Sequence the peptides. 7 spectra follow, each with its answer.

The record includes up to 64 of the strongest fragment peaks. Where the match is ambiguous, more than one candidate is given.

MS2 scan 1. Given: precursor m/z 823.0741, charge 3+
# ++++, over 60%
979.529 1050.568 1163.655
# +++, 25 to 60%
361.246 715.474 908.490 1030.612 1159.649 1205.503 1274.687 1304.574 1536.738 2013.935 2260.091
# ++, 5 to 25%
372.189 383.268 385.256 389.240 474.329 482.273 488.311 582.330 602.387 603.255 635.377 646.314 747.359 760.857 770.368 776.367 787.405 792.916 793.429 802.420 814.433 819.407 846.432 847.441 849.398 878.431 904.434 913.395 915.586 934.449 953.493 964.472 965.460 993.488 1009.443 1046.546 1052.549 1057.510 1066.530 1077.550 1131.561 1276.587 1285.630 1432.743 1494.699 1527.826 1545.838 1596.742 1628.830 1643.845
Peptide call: TWHFGQFDEGVLAAC(+57.02)LFVLEK [probable, 90%]
Mods: carbamidomethylation on C15
Mass error: -1.5 ppm
Neutral mass: 2466.200 Da
Fragment assignments:
979.529,y8
1050.568,y9
1163.655,y10
908.490,y7
1205.503,b10
1304.574,b11
635.377,y5
582.330,y10^2+
389.240,y3
488.311,y4
603.255,b10^2+

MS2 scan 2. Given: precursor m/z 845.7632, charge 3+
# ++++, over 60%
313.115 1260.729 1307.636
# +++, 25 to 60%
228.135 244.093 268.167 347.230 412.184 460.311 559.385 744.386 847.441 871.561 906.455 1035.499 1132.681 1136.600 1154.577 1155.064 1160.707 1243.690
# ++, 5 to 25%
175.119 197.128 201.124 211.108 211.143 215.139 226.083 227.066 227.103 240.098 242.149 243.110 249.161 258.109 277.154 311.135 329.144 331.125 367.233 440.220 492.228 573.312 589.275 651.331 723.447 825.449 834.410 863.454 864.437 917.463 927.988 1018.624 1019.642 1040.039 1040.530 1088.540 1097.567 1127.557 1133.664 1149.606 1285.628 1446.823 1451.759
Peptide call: VQDGGPEGAGVLGIHLEGPFISEEK [probable, 90%]
Mods: none
Mass error: +1.0 ppm
Neutral mass: 2534.268 Da
Fragment assignments:
1154.577,y23^2+
228.135,b2
1035.499,y9
906.455,y8
1285.628,y11
492.228,y4
211.108,b2-NH3
825.449,y15-H2O^2+
1088.540,y22-NH3^2+
1040.039,y20^2+

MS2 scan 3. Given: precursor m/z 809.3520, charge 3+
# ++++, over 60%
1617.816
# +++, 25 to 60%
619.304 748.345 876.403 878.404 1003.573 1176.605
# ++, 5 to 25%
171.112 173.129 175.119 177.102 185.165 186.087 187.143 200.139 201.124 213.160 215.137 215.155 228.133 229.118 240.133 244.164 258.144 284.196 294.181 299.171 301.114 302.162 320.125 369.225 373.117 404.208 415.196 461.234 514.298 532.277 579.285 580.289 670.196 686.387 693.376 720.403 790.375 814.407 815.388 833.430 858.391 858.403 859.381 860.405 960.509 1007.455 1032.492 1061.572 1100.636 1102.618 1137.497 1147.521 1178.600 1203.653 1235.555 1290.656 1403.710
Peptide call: GFDLTDAISDDEDGVQESAGQEK [probable, 90%]
Mods: none
Mass error: -2.6 ppm
Neutral mass: 2425.034 Da
Fragment assignments:
876.403,y8
748.345,y7
619.304,y6
859.381,y8-NH3
461.234,y4
415.196,b4-H2O
532.277,y5
1032.492,y10
858.391,y8-H2O
258.144,y2-H2O
320.125,b3
404.208,y3
1147.521,y11
177.102,a2
815.388,b8-H2O

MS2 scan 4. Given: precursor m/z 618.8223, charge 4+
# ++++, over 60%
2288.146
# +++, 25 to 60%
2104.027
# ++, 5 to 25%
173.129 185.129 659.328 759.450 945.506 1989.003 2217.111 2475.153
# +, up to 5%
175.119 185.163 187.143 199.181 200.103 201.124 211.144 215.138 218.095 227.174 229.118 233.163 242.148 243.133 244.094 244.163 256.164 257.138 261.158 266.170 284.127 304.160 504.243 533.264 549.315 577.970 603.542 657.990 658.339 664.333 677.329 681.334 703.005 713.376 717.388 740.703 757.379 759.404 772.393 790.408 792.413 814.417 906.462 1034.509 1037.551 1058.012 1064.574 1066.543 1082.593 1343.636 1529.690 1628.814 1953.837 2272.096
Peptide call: AIALDQEVDRLTSDADVESLRR [probable, 90%]
Mods: none
Mass error: -0.6 ppm
Neutral mass: 2471.260 Da
Fragment assignments:
2288.146,y20
2104.027,y18
2217.111,y19
1989.003,y17
185.129,b2
759.450,y6
945.506,y8
173.129,int SL-CO
175.119,y1
201.124,int SL
256.164,b3
759.404,y13^2+
266.170,y4^2+
577.970,y15^3+
229.118,int LD
215.138,int LT
244.094,int DQ
187.143,int LT-CO

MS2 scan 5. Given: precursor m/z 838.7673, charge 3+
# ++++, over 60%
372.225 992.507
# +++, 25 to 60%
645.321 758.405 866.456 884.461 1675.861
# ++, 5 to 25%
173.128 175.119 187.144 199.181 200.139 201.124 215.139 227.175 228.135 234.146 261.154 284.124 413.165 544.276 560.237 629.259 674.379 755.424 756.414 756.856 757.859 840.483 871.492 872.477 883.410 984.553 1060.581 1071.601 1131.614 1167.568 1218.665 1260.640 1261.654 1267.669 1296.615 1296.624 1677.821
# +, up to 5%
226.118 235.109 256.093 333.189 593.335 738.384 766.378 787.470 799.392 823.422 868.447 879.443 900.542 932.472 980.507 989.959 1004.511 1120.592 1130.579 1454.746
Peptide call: EPRPIYQPGEEFSLLITGDPGAK [confident, 99%]
Mods: none
Mass error: -0.1 ppm
Neutral mass: 2513.280 Da
Fragment assignments:
372.225,y4
758.405,y8
645.321,y7
884.461,b7
866.456,b7-H2O
871.492,y9
544.276,y6
413.165,int PGEE
1071.601,y11
755.424,int PRPIYQ
984.553,y10
284.124,int PGE
200.139,y2-H2O
1167.568,b10
756.414,b6
201.124,y2-NH3
215.139,int IT
1218.665,y12
1296.624,b11
199.181,int LL-CO
227.175,int LL
560.237,int PGEEF
756.856,b13-H2O^2+
187.144,int IT-CO
226.118,int QP
235.109,int FS
593.335,b5
738.384,b6-H2O

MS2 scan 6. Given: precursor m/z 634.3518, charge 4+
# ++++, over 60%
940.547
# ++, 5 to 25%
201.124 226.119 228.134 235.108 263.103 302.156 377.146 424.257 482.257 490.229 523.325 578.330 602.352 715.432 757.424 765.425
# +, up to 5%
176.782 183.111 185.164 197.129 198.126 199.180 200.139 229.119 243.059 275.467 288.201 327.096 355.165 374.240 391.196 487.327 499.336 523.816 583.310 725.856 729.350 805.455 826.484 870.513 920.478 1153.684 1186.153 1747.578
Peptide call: DFNLPAALETPVLNVPQLDLQVK [probable, 90%]
Mods: none
Mass error: -0.4 ppm
Neutral mass: 2533.378 Da
Fragment assignments:
940.547,y8
235.108,a2
377.146,b3
490.229,b4
523.325,int PVLNV
715.432,y6
201.124,int LD-CO
228.134,int NL
263.103,b2
424.257,int PVLN
226.119,int PQ
602.352,y5
229.119,int LD
200.139,int NL-CO
729.350,b7
374.240,y3
583.310,int PAALET
197.129,int PV
487.327,y4
198.126,int PQ-CO

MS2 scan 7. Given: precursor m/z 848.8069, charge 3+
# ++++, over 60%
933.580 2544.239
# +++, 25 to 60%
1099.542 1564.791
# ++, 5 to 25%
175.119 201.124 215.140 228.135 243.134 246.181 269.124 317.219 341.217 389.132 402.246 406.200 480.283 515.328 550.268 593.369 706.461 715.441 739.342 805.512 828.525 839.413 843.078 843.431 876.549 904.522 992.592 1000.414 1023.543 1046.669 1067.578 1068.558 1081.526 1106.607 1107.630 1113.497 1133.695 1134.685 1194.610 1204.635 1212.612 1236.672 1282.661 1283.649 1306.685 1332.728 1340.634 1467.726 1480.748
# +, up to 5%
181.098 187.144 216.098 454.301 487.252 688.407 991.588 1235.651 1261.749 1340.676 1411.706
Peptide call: EIYVINHETIAGASIGAVIIYAVK [confident, 99%]
Mods: none
Mass error: -0.4 ppm
Neutral mass: 2543.399 Da
Fragment assignments:
933.580,y9
1099.542,b9
215.140,a2
1480.748,b14-H2O
1283.649,b11
1081.526,b9-H2O
480.283,y4
1046.669,y10
1194.610,b10-H2O
706.461,y6
1212.612,b10
805.512,y7
243.134,b2
1133.695,y11
515.328,y10-NH3^2+
876.549,y8
593.369,y5
550.268,b9^2+
201.124,int SI
341.217,int IGAV
228.135,int IN
317.219,y3
406.200,b3
246.181,y2
216.098,int GAS
1411.706,b13
487.252,b4-H2O
1261.749,y13
1340.676,b12

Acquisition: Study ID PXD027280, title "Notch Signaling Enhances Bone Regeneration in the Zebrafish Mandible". In terms of species, the sample is from Danio rerio. Homogenized mandible tissue protein (200 µg) digested by FASP with LysC and trypsin, C18 desalted; nanoUPLC 180 min reversed-phase gradient on Q Exactive HF, positive ESI, Top15 data-dependent HCD. For digestion, trypsin was used. Instrument used: Q Exactive HF. These are deconvoluted peaks, so an ion of higher charge, the precursor included, can appear at its 1+ m/z.